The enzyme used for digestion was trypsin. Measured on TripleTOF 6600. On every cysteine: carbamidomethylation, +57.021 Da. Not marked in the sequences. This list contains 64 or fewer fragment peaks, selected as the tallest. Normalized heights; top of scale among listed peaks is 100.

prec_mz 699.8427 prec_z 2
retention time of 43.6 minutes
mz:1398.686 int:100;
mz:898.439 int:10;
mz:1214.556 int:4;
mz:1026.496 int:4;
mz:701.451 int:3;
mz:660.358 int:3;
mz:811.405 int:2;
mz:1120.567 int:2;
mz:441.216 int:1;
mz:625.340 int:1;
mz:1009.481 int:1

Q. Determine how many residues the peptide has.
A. Residue count: 13.

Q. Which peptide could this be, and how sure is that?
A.
1. ALGMQSGEAIEHR | near certain

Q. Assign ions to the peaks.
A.
* 1398.686 = parent
* 898.439 = y8
* 1214.556 = y11
* 1026.496 = y9
* 811.405 = y7
* 441.216 = y3
* 625.340 = y5

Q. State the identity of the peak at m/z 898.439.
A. mz=898.439; ion=y8; description=the last 8 residues (SGEAIEHR), charge 1+

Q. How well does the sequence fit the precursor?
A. Calculated m/z 699.8434 implies an error of -0.9 ppm.

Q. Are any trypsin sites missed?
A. None present.

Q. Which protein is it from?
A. Protein translocase subunit SecA (secA, Q3K7T9), residues 609 to 621.